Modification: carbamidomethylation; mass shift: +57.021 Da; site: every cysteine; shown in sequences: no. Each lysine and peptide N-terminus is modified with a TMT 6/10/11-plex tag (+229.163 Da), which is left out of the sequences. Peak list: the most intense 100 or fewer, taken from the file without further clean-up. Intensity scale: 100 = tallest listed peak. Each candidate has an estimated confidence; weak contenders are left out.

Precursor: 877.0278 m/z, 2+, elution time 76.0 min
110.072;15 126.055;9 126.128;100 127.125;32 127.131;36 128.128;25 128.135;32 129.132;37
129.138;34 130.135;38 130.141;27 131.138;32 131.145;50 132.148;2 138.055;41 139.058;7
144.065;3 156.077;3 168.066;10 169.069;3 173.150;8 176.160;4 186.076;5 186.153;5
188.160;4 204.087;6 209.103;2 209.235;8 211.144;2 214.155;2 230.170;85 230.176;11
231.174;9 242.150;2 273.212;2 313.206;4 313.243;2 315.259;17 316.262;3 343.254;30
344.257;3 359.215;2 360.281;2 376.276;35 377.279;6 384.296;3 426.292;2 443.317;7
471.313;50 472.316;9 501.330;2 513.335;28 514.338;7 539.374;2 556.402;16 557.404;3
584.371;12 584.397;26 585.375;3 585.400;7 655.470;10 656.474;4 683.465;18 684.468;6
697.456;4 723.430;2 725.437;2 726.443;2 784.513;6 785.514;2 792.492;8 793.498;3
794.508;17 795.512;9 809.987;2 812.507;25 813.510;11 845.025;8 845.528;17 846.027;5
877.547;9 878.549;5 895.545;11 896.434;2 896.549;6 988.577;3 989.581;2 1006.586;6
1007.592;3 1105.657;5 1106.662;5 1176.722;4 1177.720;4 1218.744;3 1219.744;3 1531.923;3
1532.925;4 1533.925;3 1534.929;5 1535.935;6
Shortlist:
1. LQIVEM(ox)PLAHK (high)
Mods: oxidation on M6
Elemental formula: C74[13C]8H139N17[15N]2O20S
Calculated mass: 1752.0374 Da
Precursor error: +2.1 ppm
Matched intensity: 82%
Protein match: Serpin H1 (SERPINH1, P50454)
Protein positions: 253-263
Neutral mass: 1752.041 Da
Order not shown by the fragments: none
Peak labels: 126.128 is tag reporter, 230.170 is intact tag, 471.313 is b2, 131.145 is tag reporter, 130.135 is tag reporter, 129.132 is tag reporter, 127.131 is tag reporter, 376.276 is y1, 129.138 is tag reporter, 127.125 is tag reporter, 131.138 is tag reporter, 128.135 is tag reporter, 343.254 is b1, 513.335 is y2, 130.141 is tag reporter, 584.397 is b3, 128.128 is tag reporter, 812.507 is b5, 683.465 is b4, 794.508 is y5, 315.259 is a1, 556.402 is a3, 110.072 is immonium H, 584.371 is y3, 813.510 is b5 13C, 895.545 is b6-64, 655.470 is a4, 472.316 is b2 13C, 795.512 is y5 13C, 877.547 is y6-64, 231.174 is intact tag 13C, 845.025 is precursor-64^2+, 443.317 is a2, 585.400 is b3 13C, 514.338 is y2 13C, 1006.586 is y7-64, 896.549 is b6-64 13C, 377.279 is y1 13C, 684.468 is b4 13C, 784.513 is a5, 878.549 is y6-64 13C, 1105.657 is y8-64, 1106.662 is y8-64 13C, 1176.722 is b9-64, 1177.720 is b9-64 13C, 656.474 is a4 13C, 697.456 is y4, 1007.592 is y7-64 13C, 585.375 is y3 13C, 1219.744 is y9-64 13C, 557.404 is a3 13C, 1218.744 is y9-64, 344.257 is b1 13C, 316.262 is a1 13C, 214.155 is int QI-28, 132.148 is tag reporter 13C, 211.144 is int PL, 242.150 is int QI, 209.103 is int AH, 785.514 is a5 13C

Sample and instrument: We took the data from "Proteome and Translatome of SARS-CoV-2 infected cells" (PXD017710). This sample is of Homo sapiens origin. Conditions of this sample: run type: fraction series; material: cells; fraction: 7. The protease here was trypsin. Data were collected with HCD fragmentation on Q Exactive HF.